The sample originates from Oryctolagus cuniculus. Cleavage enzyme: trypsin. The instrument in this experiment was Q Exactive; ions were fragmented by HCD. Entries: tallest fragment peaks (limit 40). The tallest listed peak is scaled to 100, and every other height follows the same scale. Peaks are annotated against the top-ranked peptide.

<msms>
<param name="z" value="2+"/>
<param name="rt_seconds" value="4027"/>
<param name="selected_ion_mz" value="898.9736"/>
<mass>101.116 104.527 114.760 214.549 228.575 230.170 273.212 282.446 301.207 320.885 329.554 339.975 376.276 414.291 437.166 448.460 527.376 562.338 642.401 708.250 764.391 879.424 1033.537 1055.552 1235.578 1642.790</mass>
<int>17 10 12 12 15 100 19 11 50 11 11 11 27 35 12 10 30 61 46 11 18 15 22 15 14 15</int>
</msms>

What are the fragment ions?
376.276	y1
562.338	y3
764.391	y5
879.424	y6
301.207	b1
414.291	b2
527.376	b3
642.401	b4
1033.537	b7
273.212	a1
230.170	whole tag

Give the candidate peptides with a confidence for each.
{"[TMT6plex]-ALLDFEDSN[Deamidated]GEK[TMT6plex]": "near certain"}

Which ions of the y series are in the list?
y1, y3, y5 and y6.